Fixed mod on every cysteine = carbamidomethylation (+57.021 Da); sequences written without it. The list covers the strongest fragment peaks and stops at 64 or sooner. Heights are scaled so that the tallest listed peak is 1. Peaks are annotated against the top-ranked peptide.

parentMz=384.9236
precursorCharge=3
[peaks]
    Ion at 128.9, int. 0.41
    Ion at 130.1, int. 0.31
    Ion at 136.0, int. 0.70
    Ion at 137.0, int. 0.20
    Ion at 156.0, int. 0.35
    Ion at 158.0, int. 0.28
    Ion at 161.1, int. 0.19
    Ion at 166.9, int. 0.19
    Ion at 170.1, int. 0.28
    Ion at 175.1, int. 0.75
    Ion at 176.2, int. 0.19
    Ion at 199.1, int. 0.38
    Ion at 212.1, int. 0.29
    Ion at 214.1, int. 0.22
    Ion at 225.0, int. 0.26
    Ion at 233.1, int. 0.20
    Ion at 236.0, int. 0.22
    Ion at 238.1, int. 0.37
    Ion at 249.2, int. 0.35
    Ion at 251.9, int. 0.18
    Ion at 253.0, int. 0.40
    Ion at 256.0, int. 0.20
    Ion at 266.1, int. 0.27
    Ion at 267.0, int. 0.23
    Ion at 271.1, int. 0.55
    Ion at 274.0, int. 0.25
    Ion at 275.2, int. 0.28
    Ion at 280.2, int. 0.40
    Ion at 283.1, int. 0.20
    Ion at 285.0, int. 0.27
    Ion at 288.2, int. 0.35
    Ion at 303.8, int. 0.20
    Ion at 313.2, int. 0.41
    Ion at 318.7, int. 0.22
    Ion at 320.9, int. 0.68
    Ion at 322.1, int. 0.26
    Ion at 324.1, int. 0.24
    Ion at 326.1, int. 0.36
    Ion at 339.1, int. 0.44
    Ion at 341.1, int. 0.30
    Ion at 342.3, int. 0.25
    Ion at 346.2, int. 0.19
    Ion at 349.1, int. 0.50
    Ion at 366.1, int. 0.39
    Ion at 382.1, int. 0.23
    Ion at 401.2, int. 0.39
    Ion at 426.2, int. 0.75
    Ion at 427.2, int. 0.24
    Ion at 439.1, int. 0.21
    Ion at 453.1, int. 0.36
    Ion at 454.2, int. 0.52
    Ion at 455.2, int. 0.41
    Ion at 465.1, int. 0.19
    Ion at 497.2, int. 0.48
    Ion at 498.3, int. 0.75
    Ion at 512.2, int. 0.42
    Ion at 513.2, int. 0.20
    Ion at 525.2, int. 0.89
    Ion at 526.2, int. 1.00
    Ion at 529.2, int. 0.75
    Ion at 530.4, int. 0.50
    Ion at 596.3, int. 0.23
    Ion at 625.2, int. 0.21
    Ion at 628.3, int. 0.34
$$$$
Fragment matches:
- 175.1: y1 +R
- 288.2: y2 +I
- 401.2: y3 +L
- 529.2: y4 +Q
- 628.3: y5 +V
- 341.1: b3 +RLA
- 454.2: b4 +L
- 525.2: b5 +A
- 158.0: y1-NH3
- 324.1: b3-NH3
- 128.9: a1
- 313.2: a3 or b6^2+
Peptide call: RLALAVQLIR [almost certain, 99%]
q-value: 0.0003
Residues whose order the peaks leave open: R1-A3

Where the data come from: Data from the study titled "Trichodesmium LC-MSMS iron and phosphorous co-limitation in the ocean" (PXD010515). This one is from Trichodesmium erythraeum IMS101. The sample: strain: IMS101. The protein sample was treated with trypsin for digestion. MS/MS acquired on Orbitrap Fusion. The fragment scans are low resolution (about ±0.5 m/z).